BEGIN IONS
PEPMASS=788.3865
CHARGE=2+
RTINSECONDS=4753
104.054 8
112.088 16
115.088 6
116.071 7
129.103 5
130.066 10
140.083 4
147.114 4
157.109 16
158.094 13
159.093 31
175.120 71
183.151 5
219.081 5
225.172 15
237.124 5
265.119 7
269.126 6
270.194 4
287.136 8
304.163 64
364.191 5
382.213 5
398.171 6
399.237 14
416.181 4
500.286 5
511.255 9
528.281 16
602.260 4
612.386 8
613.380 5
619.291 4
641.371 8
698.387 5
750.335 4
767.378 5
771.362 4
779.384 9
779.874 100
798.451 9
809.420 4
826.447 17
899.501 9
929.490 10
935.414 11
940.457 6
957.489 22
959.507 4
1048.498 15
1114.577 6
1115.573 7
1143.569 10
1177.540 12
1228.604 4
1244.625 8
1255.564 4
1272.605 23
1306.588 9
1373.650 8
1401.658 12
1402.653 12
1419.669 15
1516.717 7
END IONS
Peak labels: 175.120 (y1) | 304.163 (y2) | 619.291 (y4) | 750.335 (y5) | 935.414 (y7) | 1048.498 (y8) | 1177.540 (y9) | 1306.588 (y10) | 1419.669 (y11) | 270.194 (b2) | 399.237 (b3) | 528.281 (b4) | 641.371 (b5) | 698.387 (b6) | 826.447 (b7) | 957.489 (b8) | 1143.569 (b9) | 1272.605 (b10) | 1401.658 (b11) | 157.109 (y1-18) | 158.094 (y1-17) | 287.136 (y2-17) | 416.181 (y3-17) | 602.260 (y4-17) | 1402.653 (y11-17) | 382.213 (b3-17) | 511.255 (b4-17) | 809.420 (b7-17) | 940.457 (b8-17) | 500.286 (a4) | 798.451 (a7) | 929.490 (a8) | 1115.573 (a9) | 1244.625 (a10) | 779.384 (p-18^2) | 779.874 (p-17^2) | 104.054 (Imm-M) | 112.088 (Imm-R-17) | 159.093 (Imm-W)
Matches:
#1 RLEEIGQMWEER (99%)
Modifications: none; Elemental formula: C67H106N20O22S; Monoisotopic mass: 1574.7511 Da; Precursor mass error: +4.6 ppm; Measured neutral mass: 1574.758 Da

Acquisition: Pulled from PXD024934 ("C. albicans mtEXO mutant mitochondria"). Sample organism: Candida albicans. Digestion protease: trypsin. For these measurements the instrument was LTQ Orbitrap Elite and fragmentation was done by HCD.